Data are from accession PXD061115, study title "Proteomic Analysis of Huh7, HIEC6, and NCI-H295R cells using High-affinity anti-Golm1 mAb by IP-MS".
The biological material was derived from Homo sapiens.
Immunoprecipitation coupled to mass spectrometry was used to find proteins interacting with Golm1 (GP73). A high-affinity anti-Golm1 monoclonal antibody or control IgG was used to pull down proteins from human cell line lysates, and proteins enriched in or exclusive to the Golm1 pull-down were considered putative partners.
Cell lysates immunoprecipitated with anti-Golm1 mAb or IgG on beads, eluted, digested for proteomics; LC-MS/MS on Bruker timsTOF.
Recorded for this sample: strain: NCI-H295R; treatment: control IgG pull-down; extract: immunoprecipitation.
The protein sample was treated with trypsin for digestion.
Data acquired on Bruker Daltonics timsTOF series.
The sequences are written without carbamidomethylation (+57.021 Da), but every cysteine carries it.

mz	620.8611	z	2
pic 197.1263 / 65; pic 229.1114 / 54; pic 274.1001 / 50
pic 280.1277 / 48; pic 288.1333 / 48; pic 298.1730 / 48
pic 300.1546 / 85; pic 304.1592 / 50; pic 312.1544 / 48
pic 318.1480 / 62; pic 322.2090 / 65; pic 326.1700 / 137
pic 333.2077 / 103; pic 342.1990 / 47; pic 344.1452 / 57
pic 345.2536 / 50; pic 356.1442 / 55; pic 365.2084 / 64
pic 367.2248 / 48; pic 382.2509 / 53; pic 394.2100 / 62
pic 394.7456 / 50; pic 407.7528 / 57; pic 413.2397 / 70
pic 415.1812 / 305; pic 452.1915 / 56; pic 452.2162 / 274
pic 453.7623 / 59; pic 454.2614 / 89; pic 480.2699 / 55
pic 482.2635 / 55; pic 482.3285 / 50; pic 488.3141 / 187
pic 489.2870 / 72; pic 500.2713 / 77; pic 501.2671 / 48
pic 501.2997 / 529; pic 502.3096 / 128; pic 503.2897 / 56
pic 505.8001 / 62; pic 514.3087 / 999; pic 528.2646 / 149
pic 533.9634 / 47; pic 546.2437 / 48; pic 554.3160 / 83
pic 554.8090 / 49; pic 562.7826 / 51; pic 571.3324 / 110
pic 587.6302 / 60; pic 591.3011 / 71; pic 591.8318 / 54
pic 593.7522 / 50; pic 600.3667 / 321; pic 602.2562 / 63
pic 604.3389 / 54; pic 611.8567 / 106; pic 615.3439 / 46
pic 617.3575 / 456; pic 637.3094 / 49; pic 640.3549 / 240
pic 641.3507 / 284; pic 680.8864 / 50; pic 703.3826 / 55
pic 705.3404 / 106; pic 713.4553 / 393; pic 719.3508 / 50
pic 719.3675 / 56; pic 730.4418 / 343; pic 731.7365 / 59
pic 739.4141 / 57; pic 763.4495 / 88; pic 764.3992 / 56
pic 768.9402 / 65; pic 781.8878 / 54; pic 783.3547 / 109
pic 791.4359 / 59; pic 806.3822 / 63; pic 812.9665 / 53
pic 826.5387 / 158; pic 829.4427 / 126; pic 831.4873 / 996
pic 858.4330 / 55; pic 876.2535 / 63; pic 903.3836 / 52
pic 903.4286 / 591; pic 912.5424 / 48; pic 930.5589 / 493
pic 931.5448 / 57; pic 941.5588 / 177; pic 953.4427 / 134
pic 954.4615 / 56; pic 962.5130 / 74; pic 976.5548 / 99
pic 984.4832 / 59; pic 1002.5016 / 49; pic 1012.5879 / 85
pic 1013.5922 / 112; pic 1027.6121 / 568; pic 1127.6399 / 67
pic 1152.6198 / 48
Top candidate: LDADLLVPASVK - 0.99
Cleavages seen: 8 of 11; Protein match: PH-interacting protein (PHIP, Q8WWQ0); Residues: 1725-1736; Precursor neutral mass: 1239.708 Da
Peaks accounted for:
y5 501.30
y7 713.46
y6 600.37
b4 415.18
b6 641.35
y9 941.56
y8 826.54
b5 528.26
prec-18^2+ 611.86
y3 333.21
b3 300.15
y10 1012.59
a5 500.27
internal-ADLL 413.24
y11 1127.64
internal-DLL 342.20
Another precursor seems to contribute: APIRPDIVNFVHTNLR/3 at m/z 621.35, with y4 503.29, y5 640.35, y6 739.41, b9 976.55